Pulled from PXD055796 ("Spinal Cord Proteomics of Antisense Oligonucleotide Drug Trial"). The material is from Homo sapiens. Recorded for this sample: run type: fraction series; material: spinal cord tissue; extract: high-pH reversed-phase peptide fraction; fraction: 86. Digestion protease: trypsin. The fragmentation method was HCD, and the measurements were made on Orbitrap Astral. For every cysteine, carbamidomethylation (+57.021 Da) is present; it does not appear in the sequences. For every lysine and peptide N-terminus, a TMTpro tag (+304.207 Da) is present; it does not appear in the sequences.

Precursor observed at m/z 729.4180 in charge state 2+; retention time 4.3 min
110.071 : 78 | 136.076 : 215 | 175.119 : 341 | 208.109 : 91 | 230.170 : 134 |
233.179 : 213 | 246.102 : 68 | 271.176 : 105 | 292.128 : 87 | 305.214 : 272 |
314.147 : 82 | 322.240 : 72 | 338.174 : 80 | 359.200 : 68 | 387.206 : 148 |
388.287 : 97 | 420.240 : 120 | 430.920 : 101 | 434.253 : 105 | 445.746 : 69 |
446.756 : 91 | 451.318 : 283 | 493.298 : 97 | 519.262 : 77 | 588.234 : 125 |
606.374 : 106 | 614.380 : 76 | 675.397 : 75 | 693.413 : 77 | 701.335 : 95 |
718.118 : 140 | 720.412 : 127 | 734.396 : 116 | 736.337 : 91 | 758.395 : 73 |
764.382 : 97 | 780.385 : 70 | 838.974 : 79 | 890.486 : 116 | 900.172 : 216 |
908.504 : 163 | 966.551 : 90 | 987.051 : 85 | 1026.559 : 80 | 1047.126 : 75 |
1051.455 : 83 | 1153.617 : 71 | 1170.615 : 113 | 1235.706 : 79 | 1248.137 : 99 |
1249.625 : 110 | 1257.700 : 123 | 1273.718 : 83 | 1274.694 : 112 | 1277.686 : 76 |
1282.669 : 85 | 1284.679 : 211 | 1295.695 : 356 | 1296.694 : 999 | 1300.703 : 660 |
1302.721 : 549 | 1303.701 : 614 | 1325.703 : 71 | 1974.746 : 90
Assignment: TSISSQYVIR
ID confidence: firm, 99%
Runners-up: none close
Formula: C58[13C]7H109N15[15N]2O20 | Bond coverage: 6 of 9 | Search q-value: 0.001 | From protein: tRNA-uridine aminocarboxypropyltransferase 2 (DTWD2, Q8NBA8) | Stretches of unproven order: T1-S2, S5-Q6, Y7-V8
Peak labels:
y1: 175.119
whole tag: 305.214
immonium Y: 136.076
b6: 908.504
precursor-H2O²⁺: 720.412
b6-H2O: 890.486
b8: 1170.615
b3: 606.374
y2-NH3: 271.176
b2: 493.298
b4: 693.413
b4-H2O: 675.397
b8-NH3: 1153.617